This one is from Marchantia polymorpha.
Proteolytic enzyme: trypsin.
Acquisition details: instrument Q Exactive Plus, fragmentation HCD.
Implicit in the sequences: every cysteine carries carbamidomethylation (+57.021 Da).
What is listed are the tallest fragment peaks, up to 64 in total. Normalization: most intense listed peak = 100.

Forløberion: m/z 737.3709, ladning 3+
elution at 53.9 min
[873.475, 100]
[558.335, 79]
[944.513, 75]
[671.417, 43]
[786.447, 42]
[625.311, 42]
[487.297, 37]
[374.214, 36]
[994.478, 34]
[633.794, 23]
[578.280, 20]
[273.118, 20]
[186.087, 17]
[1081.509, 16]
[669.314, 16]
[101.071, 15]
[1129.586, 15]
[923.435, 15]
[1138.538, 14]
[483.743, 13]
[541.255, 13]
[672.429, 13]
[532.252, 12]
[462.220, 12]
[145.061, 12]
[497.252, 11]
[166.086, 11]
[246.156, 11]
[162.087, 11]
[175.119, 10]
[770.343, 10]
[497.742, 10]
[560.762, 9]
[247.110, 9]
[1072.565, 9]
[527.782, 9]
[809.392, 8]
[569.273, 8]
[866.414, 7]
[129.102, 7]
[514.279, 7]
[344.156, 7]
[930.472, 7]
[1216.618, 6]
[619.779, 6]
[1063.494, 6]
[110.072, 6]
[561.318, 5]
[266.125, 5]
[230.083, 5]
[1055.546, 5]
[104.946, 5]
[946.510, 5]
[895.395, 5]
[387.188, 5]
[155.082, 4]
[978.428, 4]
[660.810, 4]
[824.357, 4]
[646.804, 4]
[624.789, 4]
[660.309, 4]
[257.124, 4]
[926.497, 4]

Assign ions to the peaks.
immonium Q = 101.07, immonium H = 110.07, internal SG = 145.06, y1 = 175.12, internal GQ = 186.09, y2 = 246.16, b2 = 247.11, internal GQA = 257.12, internal HQ = 266.13, internal SGQ = 273.12, internal ASGQ = 344.16, y3 = 374.21, internal ASDI = 387.19, b9^2 = 462.22, y4 = 487.30, b4 = 497.25, b10^2 = 497.74, y10-H2O^2 = 527.78, b11-H2O^2 = 532.25, b11^2 = 541.26, y5 = 558.34, b12-H2O^2 = 560.76, b13-H2O^2 = 624.79, b5 = 625.31, b13^2 = 633.79, b14-H2O^2 = 660.31, b14-NH3^2 = 660.81, b14^2 = 669.31, y6 = 671.42, b16^2 = 770.34, y7 = 786.45, b7 = 809.39, b8 = 866.41, y8 = 873.48, b9 = 923.44, y9-H2O = 926.50, b10-CH4SO = 930.47, y9 = 944.51, b10 = 994.48, y10-NH3 = 1055.55, b11-H2O = 1063.49, y10 = 1072.57, b11 = 1081.51, y11 = 1129.59, b12 = 1138.54, y12 = 1216.62

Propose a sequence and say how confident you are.
1. VM(ox)IHQPSGGASGQASDIAIQAR (99%)

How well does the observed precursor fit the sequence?
By calculation the m/z is 737.3709, which means an error of 0.0 ppm.

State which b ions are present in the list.
b2, b4, b5, b7, b8, b9, b10, b11, b12, b13, b14 and b16.